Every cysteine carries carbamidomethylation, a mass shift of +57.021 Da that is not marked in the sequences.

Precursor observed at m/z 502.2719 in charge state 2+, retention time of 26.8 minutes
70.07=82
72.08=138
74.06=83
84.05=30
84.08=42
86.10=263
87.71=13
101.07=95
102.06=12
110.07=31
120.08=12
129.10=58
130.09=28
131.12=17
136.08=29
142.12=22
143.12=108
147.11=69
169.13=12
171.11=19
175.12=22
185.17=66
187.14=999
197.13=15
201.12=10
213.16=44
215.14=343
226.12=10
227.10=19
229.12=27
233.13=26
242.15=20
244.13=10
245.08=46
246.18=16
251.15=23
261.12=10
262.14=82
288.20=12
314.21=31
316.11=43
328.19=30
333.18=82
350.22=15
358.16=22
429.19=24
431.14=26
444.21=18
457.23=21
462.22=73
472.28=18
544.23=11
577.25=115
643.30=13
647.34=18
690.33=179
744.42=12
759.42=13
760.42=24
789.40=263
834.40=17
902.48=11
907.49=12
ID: TLVLDEADK
Probability: 0.99
Elemental formula: C43H74N10O17 | Calculated mass: 1002.5233 Da | Error: +5.9 ppm | Matched intensity: 81% | Bonds covered: 8 of 8 | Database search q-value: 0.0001 | Stretches of unproven order: none
Marked peaks:
70.07=82 none
72.08=138 Imm-V
74.06=83 a1
84.05=30 Imm-E-18
84.08=42 Imm-K-17
86.10=263 Imm-L/I
87.71=13 none
101.07=95 none
102.06=12 Imm-E
110.07=31 none
120.08=12 none
129.10=58 y1-18
130.09=28 y1-17
131.12=17 none
136.08=29 none
142.12=22 none
143.12=108 none
147.11=69 y1
169.13=12 none
171.11=19 none
175.12=22 none
185.17=66 int. LV-28
187.14=999 a2
197.13=15 b2-18
201.12=10 int. LD-28
213.16=44 int. LV
215.14=343 b2
226.12=10 none
227.10=19 none
229.12=27 int. LD
233.13=26 none
242.15=20 none
244.13=10 y2-18
245.08=46 int. DE
246.18=16 none
251.15=23 none
261.12=10 none
262.14=82 y2
288.20=12 none
314.21=31 b3
316.11=43 int. DEA
328.19=30 int. VLD
333.18=82 y3
350.22=15 none
358.16=22 int. LDE
429.19=24 none
431.14=26 int. DEAD
444.21=18 y4-18
457.23=21 int. VLDE
462.22=73 y4
472.28=18 none
544.23=11 none
577.25=115 y5
643.30=13 none
647.34=18 none
690.33=179 y6
744.42=12 none
759.42=13 none
760.42=24 none
789.40=263 y7
834.40=17 none
902.48=11 y8
907.49=12 none

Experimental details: The peptides come from proteins digested with trypsin. Peptides were fragmented with HCD.